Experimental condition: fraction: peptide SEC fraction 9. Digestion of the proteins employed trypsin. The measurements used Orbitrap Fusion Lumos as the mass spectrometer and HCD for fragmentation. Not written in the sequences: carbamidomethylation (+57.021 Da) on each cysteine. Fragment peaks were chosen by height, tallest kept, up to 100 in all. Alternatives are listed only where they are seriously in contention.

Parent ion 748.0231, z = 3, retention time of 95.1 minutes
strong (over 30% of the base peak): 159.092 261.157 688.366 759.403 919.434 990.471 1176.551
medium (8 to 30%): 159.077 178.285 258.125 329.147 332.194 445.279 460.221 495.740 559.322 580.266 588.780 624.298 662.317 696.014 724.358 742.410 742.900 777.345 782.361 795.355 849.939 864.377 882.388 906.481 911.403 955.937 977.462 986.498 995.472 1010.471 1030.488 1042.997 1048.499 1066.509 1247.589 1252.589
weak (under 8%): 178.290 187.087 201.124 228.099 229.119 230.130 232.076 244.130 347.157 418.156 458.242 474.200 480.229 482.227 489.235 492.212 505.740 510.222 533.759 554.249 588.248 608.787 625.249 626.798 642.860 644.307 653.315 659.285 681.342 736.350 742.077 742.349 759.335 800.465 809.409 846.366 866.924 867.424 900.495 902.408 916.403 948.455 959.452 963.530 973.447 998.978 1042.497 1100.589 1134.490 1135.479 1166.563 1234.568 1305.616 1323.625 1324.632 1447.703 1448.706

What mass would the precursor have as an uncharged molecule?
From (m/z − 1.00728) × 3 we get 2241.047 Da.

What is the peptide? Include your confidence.
1) GTSTYDGLSLAWACAENLANK [99%]

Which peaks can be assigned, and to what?
159.08 is b2, 159.09 is immonium W, 201.12 is LS internal, 228.10 is b3-H2O, 230.13 is AW-CO internal, 232.08 is AC internal, 244.13 is y2-NH3, 258.13 is AW internal, 261.16 is y2, 329.15 is b4-H2O, 332.19 is y3, 347.16 is b4, 418.16 is WAC internal, 445.28 is y4, 458.24 is SLAW internal, 460.22 is y8++, 482.23 is a5, 492.21 is b5-H2O, 495.74 is y9++, 510.22 is b5, 559.32 is y5, 580.27 is y10-NH3++, 588.78 is y10++, 624.30 is y11++, 625.25 is b6, 688.37 is y6, 724.36 is y13++, 742.35 is p-NH3+++, 759.40 is y7, 777.35 is b8-H2O, 795.36 is b8, 809.41 is y15++, 864.38 is b9-H2O, 866.92 is y16++, 867.42 is y16++ 13C, 882.39 is b9, 902.41 is y8-NH3, 919.43 is y8, 948.46 is y17++, 973.45 is y9-NH3, 977.46 is b10-H2O, 990.47 is y9, 995.47 is b10, 998.98 is y18++, 1042.50 is y19++, 1043.00 is y19++ 13C, 1048.50 is b11-H2O, 1066.51 is b11, 1176.55 is y10, 1234.57 is b12-H2O, 1247.59 is y11, 1252.59 is b12, 1305.62 is b13-H2O, 1323.63 is b13, 1324.63 is b13 13C, 1447.70 is y13, 1448.71 is y13 13C